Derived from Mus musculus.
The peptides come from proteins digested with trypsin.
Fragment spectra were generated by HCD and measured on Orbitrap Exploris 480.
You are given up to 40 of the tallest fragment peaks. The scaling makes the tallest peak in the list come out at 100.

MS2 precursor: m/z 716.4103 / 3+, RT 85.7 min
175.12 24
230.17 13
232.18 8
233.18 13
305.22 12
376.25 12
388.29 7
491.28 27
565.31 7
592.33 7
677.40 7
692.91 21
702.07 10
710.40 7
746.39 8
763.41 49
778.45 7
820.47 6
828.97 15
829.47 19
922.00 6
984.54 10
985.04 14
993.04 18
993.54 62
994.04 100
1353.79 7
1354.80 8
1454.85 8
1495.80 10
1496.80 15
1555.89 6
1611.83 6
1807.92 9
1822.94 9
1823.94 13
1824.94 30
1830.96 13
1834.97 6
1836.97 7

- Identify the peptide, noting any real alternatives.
  (+304.21)-ADTTTGTK(+304.21)PTGVFSR
Estimated probability: 99%

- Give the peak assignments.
  763.41 → y7+
491.28 → b2+
175.12 → y1+
692.91 → b8++
829.47 → y13++ isotope
828.97 → y13++
305.22 → whole tag
376.25 → b1+
1354.80 → y10+ isotope
1454.85 → y11+
746.39 → y7-NH3+
592.33 → b3+
710.40 → precursor-H2O+++
565.31 → y5+
1353.79 → y10+
677.40 → y10++
778.45 → y12++
1555.89 → y12+
820.47 → b11++

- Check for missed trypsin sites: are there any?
  It has none.

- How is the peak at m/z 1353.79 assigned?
  The ion y10+ accounts for m/z 1353.79: the last 10 residues (GTKPTGVFSR), charge 1+.

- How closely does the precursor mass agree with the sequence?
  From the calculated m/z, 716.4033, an error of +9.8 ppm follows.

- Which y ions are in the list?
  y1, y5, y7, y10, y11, y12 and y13.